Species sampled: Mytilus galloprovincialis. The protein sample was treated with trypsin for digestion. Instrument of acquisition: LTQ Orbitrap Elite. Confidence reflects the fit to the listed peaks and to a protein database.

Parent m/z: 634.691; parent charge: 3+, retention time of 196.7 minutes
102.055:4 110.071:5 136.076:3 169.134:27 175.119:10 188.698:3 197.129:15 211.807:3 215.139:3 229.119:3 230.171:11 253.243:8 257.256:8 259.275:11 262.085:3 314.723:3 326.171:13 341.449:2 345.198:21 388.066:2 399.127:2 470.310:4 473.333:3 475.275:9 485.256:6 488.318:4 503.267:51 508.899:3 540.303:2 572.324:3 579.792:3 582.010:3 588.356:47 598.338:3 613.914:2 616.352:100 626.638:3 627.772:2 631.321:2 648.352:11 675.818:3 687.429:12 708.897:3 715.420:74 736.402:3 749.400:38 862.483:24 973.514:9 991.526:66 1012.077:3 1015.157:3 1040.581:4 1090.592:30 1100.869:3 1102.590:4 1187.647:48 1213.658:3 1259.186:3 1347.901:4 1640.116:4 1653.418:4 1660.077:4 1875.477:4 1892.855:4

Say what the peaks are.
y1 +R = 175.119, y4 +SLL = 488.318, y5 +C(+57.02) = 648.352, y6 +T = 749.400, y7 +I = 862.483, y8 +E = 991.526, y9 +V = 1090.592, y10 +P = 1187.647, b1 +(+229.16)-N(+0.98) = 345.198, b3 +GT = 503.267, b4 +I = 616.352, b5 +V = 715.420, b8 +PVE = 1040.581, y4-H2O = 470.310, y5-NH3 = 631.321, y8-H2O = 973.514, b3-H2O = 485.256, b4-H2O = 598.338, a3 = 475.275, a4 = 588.356, a5 = 687.429, internal VP-CO = 169.134, internal VP = 197.129, internal TI = 215.139, internal VE = 229.119, internal TC(+57.02) = 262.085, internal PVE = 326.171, internal PVEIT = 540.303, immonium E = 102.055, cleaved tag = 230.171

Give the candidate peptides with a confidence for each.
(+229.16)-N(+0.98)GTIVPVEITC(+57.02)SLLR
Confidence: 99%

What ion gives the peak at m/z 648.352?
Peak m/z 648.352 -> y5: the last 5 residues (CSLLR), charge 1+.